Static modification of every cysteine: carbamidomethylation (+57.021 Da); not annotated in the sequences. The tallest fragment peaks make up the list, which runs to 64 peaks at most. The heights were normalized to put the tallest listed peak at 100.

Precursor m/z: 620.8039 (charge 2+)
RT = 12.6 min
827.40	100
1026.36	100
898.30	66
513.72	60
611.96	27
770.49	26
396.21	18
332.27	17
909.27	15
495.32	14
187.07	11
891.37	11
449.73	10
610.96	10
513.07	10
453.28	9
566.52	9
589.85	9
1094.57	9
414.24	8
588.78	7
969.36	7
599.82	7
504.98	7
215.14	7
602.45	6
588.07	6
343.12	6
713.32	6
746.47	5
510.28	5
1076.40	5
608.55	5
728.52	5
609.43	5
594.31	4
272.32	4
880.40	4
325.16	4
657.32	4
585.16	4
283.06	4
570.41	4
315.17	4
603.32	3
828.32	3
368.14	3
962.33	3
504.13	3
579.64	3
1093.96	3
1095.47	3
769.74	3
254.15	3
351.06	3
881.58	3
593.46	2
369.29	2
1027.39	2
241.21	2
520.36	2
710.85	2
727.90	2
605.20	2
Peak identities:
ion	m/z
a(2)	187.07
b(2)	215.14
b(3)-18	254.15
b(3)	272.32
b(4)-18	325.16
y(3)	332.27
b(4)	343.12
b(5)-18	396.21
b(5)	414.24
y(9)^2+	449.73
b(6)-18	453.28
y(4)	495.32
b(7)-18	510.28
y(11)^2+	513.72
y(5)	566.52
y(12)^2+	570.41
precursor-18^2+	611.96
b(8)-18	657.32
y(6)	713.32
b(9)	746.47
y(7)	770.49
y(8)	827.40
y(8) iso1	828.32
b(10)-18	891.37
y(9)	898.30
b(10)	909.27
y(10)	969.36
y(11)	1026.36
y(11) iso1	1027.39
b(12)-18	1076.40
b(12)	1094.57
b(12) iso1	1095.47
Peptide call: TIGAAGGM[Oxidation]AYGQK
Reliability: secure, 99%
Theoretical neutral mass: 1239.5918 Da
Backbone bonds with an ion: 11 of 12
Residues whose order the peaks leave open: G11-Q12

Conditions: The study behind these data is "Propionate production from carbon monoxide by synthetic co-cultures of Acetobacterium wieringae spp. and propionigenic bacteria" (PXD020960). Species listed for the study: Acetobacterium wieringae and Anaerotignum neopropionicum DSM 3847. Experimental condition: strain: Acetobacterium wieringae strain JM + Anaerotignum neopropionicum DSM 3847; material: cell pellet; treatment: carbon monoxide with 20 mM acetate; medium: basal medium with 1 mM formate, 0.1 g/L yeast extract, 20 mM acetate, CO/N2/CO2 (50:30:20) headspace; time: day 4; extract: SDS lysate, in-gel trypsin digest; fraction: gel slice 2. Proteolysis: trypsin. Instrument = LTQ Orbitrap; fragmentation = CID. Fragment masses are of low resolution, good to about 0.5 m/z.